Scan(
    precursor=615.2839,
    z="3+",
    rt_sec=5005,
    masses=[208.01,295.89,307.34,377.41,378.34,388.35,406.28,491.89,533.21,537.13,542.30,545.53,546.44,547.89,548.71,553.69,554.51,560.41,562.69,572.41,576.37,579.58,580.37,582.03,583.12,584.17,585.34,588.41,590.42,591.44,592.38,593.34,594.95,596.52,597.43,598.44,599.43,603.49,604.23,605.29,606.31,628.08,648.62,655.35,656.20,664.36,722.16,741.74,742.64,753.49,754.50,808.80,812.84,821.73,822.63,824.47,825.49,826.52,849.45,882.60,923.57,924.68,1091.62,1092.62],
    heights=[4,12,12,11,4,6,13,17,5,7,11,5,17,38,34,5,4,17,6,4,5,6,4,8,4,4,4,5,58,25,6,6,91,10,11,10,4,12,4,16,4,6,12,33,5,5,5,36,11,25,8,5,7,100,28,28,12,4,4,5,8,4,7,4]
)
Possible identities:
* TTC[Carbamidomethyl]WDGKLEYPTC[Propionamide]AK	70%
What each peak is: 295.89 (y5++), 377.41 (y6++), 546.44 (b9++), 547.89 (y13+++), 590.42 (y5+), 591.44 (y5+ iso1), 648.62 (y11++), 664.36 (b5+), 741.74 (y12++), 753.49 (y6+), 754.50 (y6+ iso1), 821.73 (y13++), 882.60 (y7+), 1091.62 (b9+), 1092.62 (b9+ iso1)

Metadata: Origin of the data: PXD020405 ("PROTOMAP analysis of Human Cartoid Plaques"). The sample originates from Homo sapiens. The study compares the proteome of ruptured (ulcerated) regions of human carotid atherosclerotic plaques with stable plaque tissue from the same specimens, using the PROTOMAP approach. Sample details: material: carotid atherosclerotic plaque tissue; clinical group: carotid atherosclerosis; method: SDS-PAGE in-gel tryptic digest, label-free LC-MS/MS; fraction: gel band 2. The enzyme used for digestion was trypsin. Frag. method: CID. Fragment m/z values are accurate only to about 0.5.